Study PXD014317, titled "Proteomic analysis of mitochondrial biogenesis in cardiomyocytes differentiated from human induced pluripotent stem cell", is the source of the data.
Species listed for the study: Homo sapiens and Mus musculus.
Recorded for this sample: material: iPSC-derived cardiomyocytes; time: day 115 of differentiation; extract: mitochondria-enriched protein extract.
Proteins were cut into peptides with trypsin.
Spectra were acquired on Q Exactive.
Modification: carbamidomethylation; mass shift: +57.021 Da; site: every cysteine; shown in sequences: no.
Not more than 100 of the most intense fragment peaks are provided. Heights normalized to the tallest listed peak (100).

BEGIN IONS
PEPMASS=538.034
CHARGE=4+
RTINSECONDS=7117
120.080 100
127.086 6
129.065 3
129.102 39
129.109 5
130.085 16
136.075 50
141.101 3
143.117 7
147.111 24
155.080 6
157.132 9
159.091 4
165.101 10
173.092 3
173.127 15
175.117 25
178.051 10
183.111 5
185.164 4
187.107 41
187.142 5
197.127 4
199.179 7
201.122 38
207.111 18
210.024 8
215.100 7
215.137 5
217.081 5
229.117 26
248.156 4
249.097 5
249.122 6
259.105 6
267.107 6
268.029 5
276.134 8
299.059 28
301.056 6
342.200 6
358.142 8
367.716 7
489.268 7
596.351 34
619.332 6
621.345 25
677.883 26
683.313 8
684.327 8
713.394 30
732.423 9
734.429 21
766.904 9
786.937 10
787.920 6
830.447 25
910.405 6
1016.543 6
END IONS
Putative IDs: {"FQDVSFAYPNRPDRPVLK": 0.90}
Modified residues: none
Molecular formula: C99H149N27O27
Monoisotopic mass: 2148.1116 Da
Matched intensity: 44%
Protein: Antigen peptide transporter 2 (TAP2, Q03519)
Location: 470-487
Observed mass: 2148.107 Da
Order taken from the database: F1-Q2, D3-V4, P9-L17
Labelled peaks: {"147.111": "y1", "596.351": "y10^2+", "677.883": "y11^2+", "713.394": "y12^2+", "786.937": "y13^2+", "830.447": "y14^2+", "276.134": "b2", "129.102": "y1-H2O", "130.085": "y1-NH3", "259.105": "b2-NH3", "120.080": "imm. F", "136.075": "imm. Y"}